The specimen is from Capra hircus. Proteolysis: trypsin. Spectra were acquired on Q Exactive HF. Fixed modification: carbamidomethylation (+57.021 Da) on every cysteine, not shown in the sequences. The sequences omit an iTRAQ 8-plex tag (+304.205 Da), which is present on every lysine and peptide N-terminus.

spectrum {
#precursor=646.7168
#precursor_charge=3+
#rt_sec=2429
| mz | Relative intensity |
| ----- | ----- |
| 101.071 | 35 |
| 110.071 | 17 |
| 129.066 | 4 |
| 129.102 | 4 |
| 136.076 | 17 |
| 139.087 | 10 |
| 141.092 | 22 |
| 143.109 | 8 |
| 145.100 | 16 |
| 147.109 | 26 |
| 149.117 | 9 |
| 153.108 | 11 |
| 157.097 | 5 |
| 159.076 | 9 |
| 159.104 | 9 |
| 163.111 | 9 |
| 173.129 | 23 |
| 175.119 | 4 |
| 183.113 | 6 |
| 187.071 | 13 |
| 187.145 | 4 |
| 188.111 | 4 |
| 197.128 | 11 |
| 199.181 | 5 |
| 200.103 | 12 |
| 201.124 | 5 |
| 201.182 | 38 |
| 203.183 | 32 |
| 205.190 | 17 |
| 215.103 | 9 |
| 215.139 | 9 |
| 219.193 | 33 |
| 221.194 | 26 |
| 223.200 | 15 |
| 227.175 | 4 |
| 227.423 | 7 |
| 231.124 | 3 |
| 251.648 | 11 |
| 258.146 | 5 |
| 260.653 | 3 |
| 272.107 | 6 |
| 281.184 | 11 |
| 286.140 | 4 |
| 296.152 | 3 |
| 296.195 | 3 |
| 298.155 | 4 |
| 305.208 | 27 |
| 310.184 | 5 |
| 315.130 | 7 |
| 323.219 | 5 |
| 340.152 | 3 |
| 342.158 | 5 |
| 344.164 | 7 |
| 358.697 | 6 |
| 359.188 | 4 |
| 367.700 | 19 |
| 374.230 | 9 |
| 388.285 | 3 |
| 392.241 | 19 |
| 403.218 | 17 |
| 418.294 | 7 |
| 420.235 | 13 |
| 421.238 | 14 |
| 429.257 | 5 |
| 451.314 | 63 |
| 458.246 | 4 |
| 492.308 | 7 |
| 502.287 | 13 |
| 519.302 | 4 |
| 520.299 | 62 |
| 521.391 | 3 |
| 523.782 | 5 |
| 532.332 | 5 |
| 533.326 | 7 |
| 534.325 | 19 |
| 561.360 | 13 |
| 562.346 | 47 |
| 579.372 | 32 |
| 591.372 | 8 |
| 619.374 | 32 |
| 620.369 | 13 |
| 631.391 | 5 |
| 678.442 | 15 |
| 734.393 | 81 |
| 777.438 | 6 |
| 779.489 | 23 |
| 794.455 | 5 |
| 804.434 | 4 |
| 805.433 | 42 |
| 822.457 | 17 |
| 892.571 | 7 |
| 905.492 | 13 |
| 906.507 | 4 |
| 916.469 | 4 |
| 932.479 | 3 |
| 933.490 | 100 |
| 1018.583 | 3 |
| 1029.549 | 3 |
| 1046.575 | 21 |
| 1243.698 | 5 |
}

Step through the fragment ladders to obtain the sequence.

The 3+ precursor ion, m/z 646.7168, has neutral mass 1937.129 Da.

y fragments, read from the C-terminus, starting with one water and one proton (19.018):
y1 451.314: +432.296 = K(+304.21)
y2 579.372: +128.058 = Q
y3 678.442: +99.070 = V
y4 779.489: +101.047 = T
y5 892.571: +113.082 = L/I
Mass difference, last y ion to MH+: 1045.56 = a gap (residues unknown)

b series, N-terminal residue first, counted from a proton (1.007):
b1 392.241: +391.234 = S with the terminal +304.21
b2 520.299: +128.058 = Q
b3 619.374: +99.075 = V
b4 734.393: +115.019 = D
b5 805.433: +71.040 = A
b6 933.490: +128.057 = Q
b7 1046.575: +113.085 = L/I

The matching sequence is SQVDAQLLTVQK, which has a calculated mass of 1937.141 Da. Note that the steps do not separate L from I.

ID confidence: 0.99
Identified fragments: 451.31 -> y1 | 579.37 -> y2 | 678.44 -> y3 | 779.49 -> y4 | 892.57 -> y5 | 392.24 -> b1 | 520.30 -> b2 | 619.37 -> b3 | 734.39 -> b4 | 805.43 -> b5 | 933.49 -> b6 | 1046.58 -> b7 | 561.36 -> y2-H2O | 562.35 -> y2-NH3 | 502.29 -> b2-H2O | 916.47 -> b6-NH3 | 1029.55 -> b7-NH3 | 492.31 -> a2 | 591.37 -> a3 | 777.44 -> a5 | 905.49 -> a6 | 1018.58 -> a7 | 159.08 -> int DA-CO | 173.13 -> int TV-CO | 183.11 -> int TV-H2O | 187.07 -> int DA | 187.15 -> int LT-CO | 197.13 -> int LT-H2O | 199.18 -> int LL-CO | 200.10 -> int AQ | 201.12 -> int TV | 215.10 -> int VD | 215.14 -> int LT | 227.18 -> int LL | 286.14 -> int VDA | 315.13 -> int DAQ | 101.07 -> imm. Q